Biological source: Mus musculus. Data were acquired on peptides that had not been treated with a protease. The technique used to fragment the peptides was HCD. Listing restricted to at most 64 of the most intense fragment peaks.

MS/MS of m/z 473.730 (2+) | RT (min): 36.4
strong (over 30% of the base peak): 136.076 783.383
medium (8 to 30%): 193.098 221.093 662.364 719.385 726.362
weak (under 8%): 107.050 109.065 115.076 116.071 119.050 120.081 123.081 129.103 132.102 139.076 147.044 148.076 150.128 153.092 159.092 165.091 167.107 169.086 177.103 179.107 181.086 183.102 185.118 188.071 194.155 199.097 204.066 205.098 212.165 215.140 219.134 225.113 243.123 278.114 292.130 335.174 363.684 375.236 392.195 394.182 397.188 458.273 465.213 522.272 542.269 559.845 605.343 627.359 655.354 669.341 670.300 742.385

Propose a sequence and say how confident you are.
#1 YGGFM(ox)RSL (prob. 0.99)

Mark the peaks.
| m/z | ion |
|---|---|
| 120.081 | F immonium |
| 132.102 | y1 |
| 136.076 | Y immonium |
| 177.103 | GF-CO internal |
| 193.098 | a2 |
| 205.098 | GF internal |
| 219.134 | y2 |
| 221.093 | b2 |
| 278.114 | b3 |
| 335.174 | y5^2 |
| 363.684 | y6^2 |
| 375.236 | y3 |
| 392.195 | y7^2 |
| 458.273 | y4-CH4SO |
| 465.213 | p-NH3^2 |
| 522.272 | y4 |
| 605.343 | y5-CH4SO |
| 662.364 | y6-CH4SO |
| 669.341 | y5 |
| 719.385 | y7-CH4SO |
| 726.362 | y6 |
| 783.383 | y7 |

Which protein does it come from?
Proenkephalin-A (Penk, P22005), residues 187 to 194.